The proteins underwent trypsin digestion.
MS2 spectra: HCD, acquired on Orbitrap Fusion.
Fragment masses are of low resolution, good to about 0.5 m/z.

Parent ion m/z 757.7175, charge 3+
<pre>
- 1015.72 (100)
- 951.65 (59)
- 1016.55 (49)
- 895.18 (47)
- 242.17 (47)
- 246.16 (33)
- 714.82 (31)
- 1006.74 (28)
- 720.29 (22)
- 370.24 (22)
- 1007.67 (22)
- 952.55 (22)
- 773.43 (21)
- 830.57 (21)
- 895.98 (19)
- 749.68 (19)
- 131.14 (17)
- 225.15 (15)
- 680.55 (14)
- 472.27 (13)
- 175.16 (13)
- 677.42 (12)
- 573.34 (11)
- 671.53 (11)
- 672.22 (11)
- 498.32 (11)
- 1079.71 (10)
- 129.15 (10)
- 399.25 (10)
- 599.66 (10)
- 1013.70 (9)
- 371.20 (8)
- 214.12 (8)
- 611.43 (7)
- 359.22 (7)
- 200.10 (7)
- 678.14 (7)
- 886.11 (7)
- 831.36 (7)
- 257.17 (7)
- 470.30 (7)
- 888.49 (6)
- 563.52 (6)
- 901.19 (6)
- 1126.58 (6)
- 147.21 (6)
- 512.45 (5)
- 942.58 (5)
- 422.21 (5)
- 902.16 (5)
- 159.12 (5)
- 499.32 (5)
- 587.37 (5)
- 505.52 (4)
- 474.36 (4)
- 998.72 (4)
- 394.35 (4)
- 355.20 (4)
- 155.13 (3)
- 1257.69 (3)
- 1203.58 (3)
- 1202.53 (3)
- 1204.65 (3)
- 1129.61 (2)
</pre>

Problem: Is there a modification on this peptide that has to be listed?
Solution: The answer is no.

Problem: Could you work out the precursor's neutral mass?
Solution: The expression (m/z − 1.00728) × 3 evaluates to 2270.131 Da.

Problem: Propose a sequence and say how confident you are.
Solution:
1) IQQIEKDRGEWDSLTPEAR | 99%

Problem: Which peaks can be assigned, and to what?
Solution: imm(W) 159.12, y1 175.16, a2 214.12, b2-NH3 225.15, b2 242.17, y2 246.16, b3 370.24, y4 472.27, y5 573.34, b10²⁺ 599.66, y17³⁺ 677.42, y18³⁺ 720.29, b12²⁺ 749.68, y7 773.43, y14²⁺ 830.57, y15-H2O²⁺ 886.11, y8 888.49, y15²⁺ 895.18, y16-H2O²⁺ 942.58, y16²⁺ 951.65, y17-H2O²⁺ 1006.74, b17²⁺ 1013.70, y17²⁺ 1015.72, y18²⁺ 1079.71, y10 1203.58

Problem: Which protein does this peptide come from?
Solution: Ubiquitin conjugation factor E4 A (UBE4A, Q14139), residues 811 to 829.

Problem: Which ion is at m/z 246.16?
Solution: m/z 246.16 is labelled y2, which refers to the last 2 residues (AR), charge 1+.

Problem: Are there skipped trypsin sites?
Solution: 2; cleavage was missed after K6 and R8.

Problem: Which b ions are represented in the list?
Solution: b2, b3, b10, b12 and b17.